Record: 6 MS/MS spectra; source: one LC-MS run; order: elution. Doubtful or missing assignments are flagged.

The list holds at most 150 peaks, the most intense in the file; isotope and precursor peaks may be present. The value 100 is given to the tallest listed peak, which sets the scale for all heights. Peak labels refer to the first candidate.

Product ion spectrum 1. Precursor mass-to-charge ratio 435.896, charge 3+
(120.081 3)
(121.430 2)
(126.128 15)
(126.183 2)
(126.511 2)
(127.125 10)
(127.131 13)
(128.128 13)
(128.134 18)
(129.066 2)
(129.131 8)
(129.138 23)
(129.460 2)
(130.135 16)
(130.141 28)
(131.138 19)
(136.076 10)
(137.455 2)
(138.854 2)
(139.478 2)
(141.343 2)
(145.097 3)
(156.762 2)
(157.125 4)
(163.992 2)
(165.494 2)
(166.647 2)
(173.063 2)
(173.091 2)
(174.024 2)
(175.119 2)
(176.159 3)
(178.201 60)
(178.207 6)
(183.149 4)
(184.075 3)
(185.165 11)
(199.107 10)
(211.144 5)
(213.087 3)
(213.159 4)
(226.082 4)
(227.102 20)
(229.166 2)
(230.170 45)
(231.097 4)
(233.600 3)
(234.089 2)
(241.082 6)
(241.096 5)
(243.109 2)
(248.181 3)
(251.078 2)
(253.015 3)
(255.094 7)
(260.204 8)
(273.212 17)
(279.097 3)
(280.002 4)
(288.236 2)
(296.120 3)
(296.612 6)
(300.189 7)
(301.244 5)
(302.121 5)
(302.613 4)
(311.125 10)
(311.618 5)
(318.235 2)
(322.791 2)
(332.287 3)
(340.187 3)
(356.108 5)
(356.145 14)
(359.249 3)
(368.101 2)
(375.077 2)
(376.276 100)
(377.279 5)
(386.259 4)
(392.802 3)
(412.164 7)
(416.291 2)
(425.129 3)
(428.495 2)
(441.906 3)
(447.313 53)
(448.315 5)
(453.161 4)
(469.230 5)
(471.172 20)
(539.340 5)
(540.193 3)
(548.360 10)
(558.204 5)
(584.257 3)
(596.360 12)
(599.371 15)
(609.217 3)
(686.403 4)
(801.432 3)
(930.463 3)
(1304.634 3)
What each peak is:
376.276,y1
447.313,y2
548.360,y3
211.144,b2
340.187,b3
469.230,b4
584.257,b5
359.249,y1-NH3
183.149,a2
356.145,int PEE
471.172,int PEED
558.204,int PEEDS
230.170,whole tag
126.128,reporter
127.125,reporter
127.131,reporter
128.128,reporter
128.134,reporter
129.131,reporter
129.138,reporter
130.135,reporter
130.141,reporter
131.138,reporter
377.279,y1 M+1
448.315,y2 M+1
Candidate: LPEEDSSTAK[TMT6plex]
Confidence: very strong, 99%
Calculated monoisotopic mass: 1304.6663 Da
Order taken from the database: L1-P2

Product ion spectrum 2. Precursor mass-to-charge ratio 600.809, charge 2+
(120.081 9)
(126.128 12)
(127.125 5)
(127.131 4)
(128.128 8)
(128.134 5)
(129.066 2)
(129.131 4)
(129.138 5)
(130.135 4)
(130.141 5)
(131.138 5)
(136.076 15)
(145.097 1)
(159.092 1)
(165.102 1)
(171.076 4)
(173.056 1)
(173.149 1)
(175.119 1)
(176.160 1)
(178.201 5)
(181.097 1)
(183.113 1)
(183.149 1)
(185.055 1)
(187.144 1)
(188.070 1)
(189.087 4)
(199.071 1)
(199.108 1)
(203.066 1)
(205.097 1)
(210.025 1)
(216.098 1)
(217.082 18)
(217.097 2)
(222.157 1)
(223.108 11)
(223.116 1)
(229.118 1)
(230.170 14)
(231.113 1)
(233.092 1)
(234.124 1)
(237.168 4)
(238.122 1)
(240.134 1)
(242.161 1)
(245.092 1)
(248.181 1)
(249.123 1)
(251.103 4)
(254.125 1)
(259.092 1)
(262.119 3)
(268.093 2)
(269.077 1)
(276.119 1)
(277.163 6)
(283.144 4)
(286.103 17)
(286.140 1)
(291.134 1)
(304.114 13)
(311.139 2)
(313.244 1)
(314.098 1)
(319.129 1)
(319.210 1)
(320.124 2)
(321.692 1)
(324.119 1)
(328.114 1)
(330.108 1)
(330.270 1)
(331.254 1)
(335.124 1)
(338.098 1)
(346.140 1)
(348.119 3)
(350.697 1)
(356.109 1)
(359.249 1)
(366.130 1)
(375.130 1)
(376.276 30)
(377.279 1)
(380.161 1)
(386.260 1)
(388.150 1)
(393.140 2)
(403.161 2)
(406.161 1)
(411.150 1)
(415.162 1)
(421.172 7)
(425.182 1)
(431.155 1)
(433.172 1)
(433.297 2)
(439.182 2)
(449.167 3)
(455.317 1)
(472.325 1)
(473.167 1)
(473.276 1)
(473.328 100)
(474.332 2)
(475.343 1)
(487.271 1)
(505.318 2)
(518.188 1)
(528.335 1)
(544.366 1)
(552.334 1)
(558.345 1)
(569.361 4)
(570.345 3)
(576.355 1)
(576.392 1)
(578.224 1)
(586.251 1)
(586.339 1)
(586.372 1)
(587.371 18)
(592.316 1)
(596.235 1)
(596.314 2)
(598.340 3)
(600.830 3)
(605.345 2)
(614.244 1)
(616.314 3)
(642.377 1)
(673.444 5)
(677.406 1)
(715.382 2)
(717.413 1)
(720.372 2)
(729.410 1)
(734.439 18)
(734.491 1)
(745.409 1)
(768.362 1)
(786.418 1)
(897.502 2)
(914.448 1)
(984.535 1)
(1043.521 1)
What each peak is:
376.276,y1
473.328,y2
587.371,y3
734.439,y4
897.502,y5
984.535,y6
217.082,b2
304.114,b3
614.244,b5
359.249,y1-NH3
455.317,y2-H2O
569.361,y3-H2O
570.345,y3-NH3
717.413,y4-NH3
199.071,b2-H2O
286.103,b3-H2O
449.167,b4-H2O
596.235,b5-H2O
189.087,a2
276.119,a3
586.251,a5
185.055,int DS-H2O
203.066,int DS
223.108,int SY-CO
233.092,int SY-H2O
234.124,int FN-CO
251.103,int SY
262.119,int FN
283.144,int YF-CO
311.139,int YF
348.119,int DSY-H2O
366.130,int DSY
425.182,int YFN
120.081,imm(F)
136.076,imm(Y)
230.170,whole tag
126.128,reporter
127.125,reporter
127.131,reporter
128.128,reporter
128.134,reporter
129.131,reporter
129.138,reporter
130.135,reporter
130.141,reporter
131.138,reporter
377.279,y1 M+1
474.332,y2 M+1
Candidate: TDSYFNPK[TMT6plex]
Confidence: very strong, 99%
Calculated monoisotopic mass: 1199.6025 Da
Order taken from the database: T1-D2

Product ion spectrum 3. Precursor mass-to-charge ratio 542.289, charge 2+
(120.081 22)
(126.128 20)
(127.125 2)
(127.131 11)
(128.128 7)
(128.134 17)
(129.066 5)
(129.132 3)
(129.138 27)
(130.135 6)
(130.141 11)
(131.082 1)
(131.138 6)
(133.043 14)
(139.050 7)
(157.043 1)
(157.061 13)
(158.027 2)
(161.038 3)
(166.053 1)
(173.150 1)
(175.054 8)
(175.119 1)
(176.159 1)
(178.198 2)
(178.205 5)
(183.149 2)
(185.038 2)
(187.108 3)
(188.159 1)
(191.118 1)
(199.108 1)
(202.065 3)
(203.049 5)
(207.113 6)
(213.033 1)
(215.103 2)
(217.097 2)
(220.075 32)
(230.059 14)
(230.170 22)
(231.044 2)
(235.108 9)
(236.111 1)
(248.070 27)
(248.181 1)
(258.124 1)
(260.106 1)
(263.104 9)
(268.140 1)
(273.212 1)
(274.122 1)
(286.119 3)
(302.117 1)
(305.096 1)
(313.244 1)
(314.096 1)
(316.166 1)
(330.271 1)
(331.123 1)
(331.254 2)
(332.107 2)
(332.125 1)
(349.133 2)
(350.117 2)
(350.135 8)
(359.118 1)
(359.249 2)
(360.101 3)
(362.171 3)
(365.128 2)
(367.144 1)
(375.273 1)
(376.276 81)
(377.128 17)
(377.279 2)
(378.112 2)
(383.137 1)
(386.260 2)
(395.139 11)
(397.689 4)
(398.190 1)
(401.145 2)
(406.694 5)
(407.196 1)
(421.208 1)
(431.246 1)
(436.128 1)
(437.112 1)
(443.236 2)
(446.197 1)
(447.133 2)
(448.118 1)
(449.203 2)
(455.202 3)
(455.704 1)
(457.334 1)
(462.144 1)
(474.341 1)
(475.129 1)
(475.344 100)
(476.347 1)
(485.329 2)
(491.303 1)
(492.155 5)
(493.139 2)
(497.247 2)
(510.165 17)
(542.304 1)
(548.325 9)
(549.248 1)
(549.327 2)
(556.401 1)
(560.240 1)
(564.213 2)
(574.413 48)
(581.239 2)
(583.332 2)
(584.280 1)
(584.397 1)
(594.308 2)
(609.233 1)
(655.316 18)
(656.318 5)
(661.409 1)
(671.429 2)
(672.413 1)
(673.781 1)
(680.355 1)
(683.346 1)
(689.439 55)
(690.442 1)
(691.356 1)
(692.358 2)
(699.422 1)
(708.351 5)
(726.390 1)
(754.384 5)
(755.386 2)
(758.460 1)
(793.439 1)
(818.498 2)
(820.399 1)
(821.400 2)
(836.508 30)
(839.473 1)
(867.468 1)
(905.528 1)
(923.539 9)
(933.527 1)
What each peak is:
376.276,y1
475.344,y2
574.413,y3
689.439,y4
836.508,y5
923.539,y6
248.070,b2
395.139,b3
510.165,b4
609.233,b5
359.249,y1-NH3
457.334,y2-H2O
556.401,y3-H2O
671.429,y4-H2O
672.413,y4-NH3
818.498,y5-H2O
905.528,y6-H2O
230.059,b2-H2O
377.128,b3-H2O
492.155,b4-H2O
133.043,a1
220.075,a2
367.144,a3
581.239,a5
187.108,int DV-CO
207.113,int SF-CO
215.103,int DV
217.097,int SF-H2O
235.108,int SF
263.104,int FD
332.125,int SFD-H2O
350.135,int SFD
362.171,int FDV
449.203,int SFDV
120.081,imm(F)
230.170,whole tag
126.128,reporter
127.125,reporter
127.131,reporter
128.128,reporter
128.134,reporter
129.132,reporter
129.138,reporter
130.135,reporter
130.141,reporter
131.138,reporter
236.111,int SF M+1
377.279,y1 M+1
476.347,y2 M+1
690.442,y4 M+1
Candidate: C[Carbamidomethyl]SFDVVK[TMT6plex]
Confidence: very strong, 99%
Calculated monoisotopic mass: 1082.5633 Da
Order taken from the database: none

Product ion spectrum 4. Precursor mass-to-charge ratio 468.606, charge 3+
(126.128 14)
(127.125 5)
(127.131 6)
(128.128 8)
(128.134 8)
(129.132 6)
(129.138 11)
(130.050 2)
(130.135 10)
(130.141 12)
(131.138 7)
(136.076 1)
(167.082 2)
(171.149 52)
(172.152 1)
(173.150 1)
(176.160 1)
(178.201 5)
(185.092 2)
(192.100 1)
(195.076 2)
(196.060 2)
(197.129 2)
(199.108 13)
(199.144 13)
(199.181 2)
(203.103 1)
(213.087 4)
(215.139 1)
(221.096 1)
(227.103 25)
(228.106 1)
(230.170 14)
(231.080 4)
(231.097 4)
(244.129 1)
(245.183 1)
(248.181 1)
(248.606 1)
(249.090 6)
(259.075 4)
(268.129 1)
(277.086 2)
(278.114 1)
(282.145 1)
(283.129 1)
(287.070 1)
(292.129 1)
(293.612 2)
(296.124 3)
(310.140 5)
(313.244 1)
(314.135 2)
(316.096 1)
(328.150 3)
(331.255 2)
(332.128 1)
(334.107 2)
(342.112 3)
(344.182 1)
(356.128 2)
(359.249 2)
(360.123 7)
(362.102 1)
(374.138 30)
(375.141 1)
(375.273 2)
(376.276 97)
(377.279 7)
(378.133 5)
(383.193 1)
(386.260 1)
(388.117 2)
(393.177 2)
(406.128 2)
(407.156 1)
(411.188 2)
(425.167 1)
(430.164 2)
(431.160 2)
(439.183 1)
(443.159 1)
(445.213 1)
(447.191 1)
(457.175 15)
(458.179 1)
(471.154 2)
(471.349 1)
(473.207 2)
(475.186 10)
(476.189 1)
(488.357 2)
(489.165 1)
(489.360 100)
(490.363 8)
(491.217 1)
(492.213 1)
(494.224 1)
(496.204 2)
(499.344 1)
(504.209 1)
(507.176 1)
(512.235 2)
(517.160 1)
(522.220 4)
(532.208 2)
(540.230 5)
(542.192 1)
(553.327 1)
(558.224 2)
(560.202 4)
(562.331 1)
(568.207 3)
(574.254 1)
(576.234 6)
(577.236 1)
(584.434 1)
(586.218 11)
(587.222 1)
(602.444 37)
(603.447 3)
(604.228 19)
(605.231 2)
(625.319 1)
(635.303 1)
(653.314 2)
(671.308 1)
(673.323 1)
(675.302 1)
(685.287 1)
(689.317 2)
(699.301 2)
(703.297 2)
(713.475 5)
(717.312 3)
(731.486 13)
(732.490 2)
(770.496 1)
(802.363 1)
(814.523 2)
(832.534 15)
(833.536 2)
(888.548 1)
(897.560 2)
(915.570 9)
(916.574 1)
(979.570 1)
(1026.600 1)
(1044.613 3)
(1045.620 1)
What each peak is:
376.276,y1
489.360,y2
245.183,y2^2+
602.444,y3
731.486,y4
832.534,y5
979.570,y6
199.144,b2
673.323,b6
802.363,b7
359.249,y1-NH3
471.349,y2-H2O
584.434,y3-H2O
713.475,y4-H2O
814.523,y5-H2O
915.570,y6-CH4SO
1044.613,y7-CH4SO
171.149,a2
197.129,int VP
199.108,int PE-CO
203.103,int TE-CO
213.087,int TE-H2O
221.096,int M[Oxidation]T-CO
227.103,int PE
231.080,int M[Oxidation]T-H2O
231.097,int TE
249.090,int M[Oxidation]T
259.075,int EM[Oxidation]-H2O
277.086,int EM[Oxidation]
344.182,int TEI
356.128,int PEM[Oxidation]-H2O
360.123,int EM[Oxidation]T-H2O
374.138,int PEM[Oxidation]
378.133,int EM[Oxidation]T
473.207,int VPEM[Oxidation]
475.186,int PEM[Oxidation]T
491.217,int M[Oxidation]TEI
507.176,int EM[Oxidation]TE
604.228,int PEM[Oxidation]TE
717.312,int PEM[Oxidation]TEI
230.170,whole tag
126.128,reporter
127.125,reporter
127.131,reporter
128.128,reporter
128.134,reporter
129.132,reporter
129.138,reporter
130.135,reporter
130.141,reporter
131.138,reporter
172.152,a2 M+1
228.106,int PE M+1
375.141,int PEM[Oxidation] M+1
377.279,y1 M+1
476.189,int PEM[Oxidation]T M+1
490.363,y2 M+1
603.447,y3 M+1
605.231,int PEM[Oxidation]TE M+1
732.490,y4 M+1
833.536,y5 M+1
916.574,y6-CH4SO M+1
1045.620,y7-CH4SO M+1
Candidate: VVPEM[Oxidation]TEILK[TMT6plex]
Confidence: strong, 95%
Calculated monoisotopic mass: 1402.7944 Da
Order taken from the database: P3-E4

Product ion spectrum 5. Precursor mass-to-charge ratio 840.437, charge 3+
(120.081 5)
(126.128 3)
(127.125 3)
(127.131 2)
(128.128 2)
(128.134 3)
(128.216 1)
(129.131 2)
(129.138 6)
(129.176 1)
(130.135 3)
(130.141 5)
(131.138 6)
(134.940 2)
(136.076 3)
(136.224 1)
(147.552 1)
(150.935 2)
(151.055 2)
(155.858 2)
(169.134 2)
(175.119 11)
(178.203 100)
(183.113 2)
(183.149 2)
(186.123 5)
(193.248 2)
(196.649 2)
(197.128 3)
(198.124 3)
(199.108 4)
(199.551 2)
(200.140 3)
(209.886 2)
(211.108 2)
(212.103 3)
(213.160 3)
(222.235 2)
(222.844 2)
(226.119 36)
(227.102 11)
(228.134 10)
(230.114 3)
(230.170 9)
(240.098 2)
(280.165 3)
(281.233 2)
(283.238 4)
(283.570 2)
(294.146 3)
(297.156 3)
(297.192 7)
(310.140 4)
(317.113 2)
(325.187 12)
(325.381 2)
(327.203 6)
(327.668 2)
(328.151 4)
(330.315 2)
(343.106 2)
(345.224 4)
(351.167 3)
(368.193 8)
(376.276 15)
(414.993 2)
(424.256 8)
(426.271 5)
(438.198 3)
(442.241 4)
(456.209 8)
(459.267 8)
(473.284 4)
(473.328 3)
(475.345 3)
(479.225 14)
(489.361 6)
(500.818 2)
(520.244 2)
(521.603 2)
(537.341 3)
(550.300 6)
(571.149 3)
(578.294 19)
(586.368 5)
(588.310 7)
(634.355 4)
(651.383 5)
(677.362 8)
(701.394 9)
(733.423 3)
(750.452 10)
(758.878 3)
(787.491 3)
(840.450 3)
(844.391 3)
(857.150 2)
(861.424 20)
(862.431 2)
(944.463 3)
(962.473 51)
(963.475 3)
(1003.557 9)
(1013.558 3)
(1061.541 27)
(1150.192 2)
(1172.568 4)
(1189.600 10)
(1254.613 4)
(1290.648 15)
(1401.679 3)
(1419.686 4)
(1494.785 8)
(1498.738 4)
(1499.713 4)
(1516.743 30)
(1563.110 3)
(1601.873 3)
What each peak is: none
Candidate: unknown

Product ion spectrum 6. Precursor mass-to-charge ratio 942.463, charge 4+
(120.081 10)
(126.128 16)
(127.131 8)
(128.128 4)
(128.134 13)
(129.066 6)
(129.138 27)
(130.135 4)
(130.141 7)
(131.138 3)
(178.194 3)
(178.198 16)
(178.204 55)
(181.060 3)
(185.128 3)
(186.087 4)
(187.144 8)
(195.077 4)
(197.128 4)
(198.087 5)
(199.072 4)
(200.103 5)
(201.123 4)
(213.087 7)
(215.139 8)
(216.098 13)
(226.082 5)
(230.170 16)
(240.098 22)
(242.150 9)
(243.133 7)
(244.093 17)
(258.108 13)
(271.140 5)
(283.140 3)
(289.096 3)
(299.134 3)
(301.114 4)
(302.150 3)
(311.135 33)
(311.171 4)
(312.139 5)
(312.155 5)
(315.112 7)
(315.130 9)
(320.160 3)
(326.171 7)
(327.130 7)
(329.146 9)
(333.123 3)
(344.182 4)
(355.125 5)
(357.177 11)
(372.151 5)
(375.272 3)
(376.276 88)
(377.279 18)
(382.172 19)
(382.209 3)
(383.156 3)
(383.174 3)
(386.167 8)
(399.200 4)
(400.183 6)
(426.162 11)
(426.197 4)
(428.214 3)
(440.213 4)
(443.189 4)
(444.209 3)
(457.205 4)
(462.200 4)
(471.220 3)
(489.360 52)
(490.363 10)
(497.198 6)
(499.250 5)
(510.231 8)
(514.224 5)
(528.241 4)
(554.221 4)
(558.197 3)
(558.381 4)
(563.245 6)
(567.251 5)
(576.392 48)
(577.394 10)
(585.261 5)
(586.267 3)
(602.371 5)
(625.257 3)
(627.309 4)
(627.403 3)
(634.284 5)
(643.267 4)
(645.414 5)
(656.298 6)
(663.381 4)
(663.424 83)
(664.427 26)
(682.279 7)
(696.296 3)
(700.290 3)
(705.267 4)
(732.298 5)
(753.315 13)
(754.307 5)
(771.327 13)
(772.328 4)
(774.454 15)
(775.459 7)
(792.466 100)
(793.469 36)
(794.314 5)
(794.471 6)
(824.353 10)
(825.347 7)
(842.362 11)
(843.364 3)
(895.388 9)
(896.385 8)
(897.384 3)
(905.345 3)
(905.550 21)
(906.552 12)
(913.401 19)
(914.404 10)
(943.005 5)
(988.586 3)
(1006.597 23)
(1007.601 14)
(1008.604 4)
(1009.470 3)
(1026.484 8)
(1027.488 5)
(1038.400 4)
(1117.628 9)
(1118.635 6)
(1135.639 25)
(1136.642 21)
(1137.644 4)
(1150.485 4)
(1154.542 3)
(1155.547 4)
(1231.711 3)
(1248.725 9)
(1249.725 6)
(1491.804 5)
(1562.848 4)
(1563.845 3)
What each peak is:
376.276,y1
489.360,y2
576.392,y3
663.424,y4
792.466,y5
905.550,y6
1006.597,y7
1135.639,y8
1248.725,y9
1491.804,y11
1562.848,y12
258.108,b2
329.146,b3
400.183,b4
528.241,b5
585.261,b6
700.290,b7
771.327,b8
842.362,b9
913.401,b10
1026.484,b11
1154.542,b12
558.381,y3-H2O
645.414,y4-H2O
774.454,y5-H2O
988.586,y7-H2O
1117.628,y8-H2O
240.098,b2-H2O
311.135,b3-H2O
382.172,b4-H2O
383.156,b4-NH3
510.231,b5-H2O
567.251,b6-H2O
682.279,b7-H2O
753.315,b8-H2O
754.307,b8-NH3
824.353,b9-H2O
895.388,b10-H2O
185.128,int AL
186.087,int QG
187.144,int TI-CO
197.128,int TI-H2O
198.087,int QS-H2O
200.103,int QA
201.123,int SL
215.139,int TI
216.098,int QS
242.150,int LQ
243.133,int EI
244.093,int DQ
271.140,int QAA
289.096,int QC[Carbamidomethyl]
301.114,int QGD
302.150,int ATF-H2O
315.112,int C[Carbamidomethyl]AT-H2O
315.130,int ANE
320.160,int ATF
326.171,int IET-H2O
333.123,int C[Carbamidomethyl]AT
344.182,int IET
357.177,int QLD
372.151,int AQGD
399.200,int QAAQ
428.214,int ANEI
444.209,int SQLD
462.200,int FANE
120.081,imm(F)
230.170,whole tag
126.128,reporter
127.131,reporter
128.128,reporter
128.134,reporter
129.138,reporter
130.135,reporter
130.141,reporter
131.138,reporter
312.139,b3-H2O M+1
377.279,y1 M+1
383.174,b4-H2O M+1
490.363,y2 M+1
577.394,y3 M+1
586.267,b6 M+1
664.427,y4 M+1
772.328,b8 M+1
775.459,y5-H2O M+1
793.469,y5 M+1
794.471,y5 M+2
843.364,b9 M+1
896.385,b10-H2O M+1
897.384,b10-H2O M+2
906.552,y6 M+1
914.404,b10 M+1
1007.601,y7 M+1
1008.604,y7 M+2
1027.488,b11 M+1
1118.635,y8-H2O M+1
1136.642,y8 M+1
1137.644,y8 M+2
1155.547,b12 M+1
1249.725,y9 M+1
1563.845,y12 M+1
Candidate: EQAAQGDAAALQSQLDQC[Carbamidomethyl]ATFANEIETIESSLK[TMT6plex]
Confidence: very strong, 99%
Calculated monoisotopic mass: 3765.8206 Da
Order taken from the database: E1-Q2, S13-F21, N23-E24

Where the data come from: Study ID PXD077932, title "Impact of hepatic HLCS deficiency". The material is from Mus musculus. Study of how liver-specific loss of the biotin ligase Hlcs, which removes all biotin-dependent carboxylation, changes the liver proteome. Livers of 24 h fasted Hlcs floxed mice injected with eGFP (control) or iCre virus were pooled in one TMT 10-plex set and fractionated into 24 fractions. Liver lysed in 8 M urea/TEAB, digested with LysC and trypsin, TMT 10-plex labelled, basic pH reverse-phase fractionation into 24 fractions, each run 2 h on Easy nLC 1200 with Orbitrap Fusion Lumos, HCD MS2. The digestion used trypsin. Recorded with HCD fragmentation (instrument: Orbitrap Fusion Lumos).